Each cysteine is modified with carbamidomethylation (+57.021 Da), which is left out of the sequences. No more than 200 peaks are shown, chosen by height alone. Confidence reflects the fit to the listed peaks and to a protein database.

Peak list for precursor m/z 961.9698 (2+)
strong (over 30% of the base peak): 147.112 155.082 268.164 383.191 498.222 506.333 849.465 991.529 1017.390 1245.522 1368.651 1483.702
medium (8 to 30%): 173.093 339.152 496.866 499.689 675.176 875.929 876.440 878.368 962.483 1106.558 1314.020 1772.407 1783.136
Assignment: TAPGLDDFDAADLDFLVK
Posterior probability: 90%
Formula: C87H131N19O30 | Calculated mass: 1921.9309 Da | Intensity explained: 66% | Bonds covered: 8 of 17 | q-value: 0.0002 | Observed mass: 1921.925 Da
Peaks accounted for: 147.11 (y1), 155.08 (b2-H2O), 173.09 (b2), 268.16 (internal PGL), 383.19 (internal PGLD), 498.22 (internal PGLDD), 506.33 (y4), 849.47 (y7), 875.93 (y16++), 991.53 (y9), 1106.56 (y10), 1368.65 (y12), 1483.70 (y13)

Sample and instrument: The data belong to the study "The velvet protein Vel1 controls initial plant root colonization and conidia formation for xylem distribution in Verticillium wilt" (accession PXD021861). In terms of species, the sample is from Verticillium dahliae JR2. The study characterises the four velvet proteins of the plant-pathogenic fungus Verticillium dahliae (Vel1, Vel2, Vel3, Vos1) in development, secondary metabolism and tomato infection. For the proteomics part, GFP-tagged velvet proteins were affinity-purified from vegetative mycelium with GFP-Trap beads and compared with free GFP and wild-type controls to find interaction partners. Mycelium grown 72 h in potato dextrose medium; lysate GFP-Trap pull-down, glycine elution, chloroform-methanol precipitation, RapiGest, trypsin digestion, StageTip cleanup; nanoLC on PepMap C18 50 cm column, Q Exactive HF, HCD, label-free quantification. Recorded for this sample: strain: JR2; material: mycelium; medium: potato dextrose medium; time: 72 h growth; extract: GFP-Trap affinity pull-down. The digestion used trypsin. Data acquired on Q Exactive HF. Note that fragments of known charge are reported as if singly charged.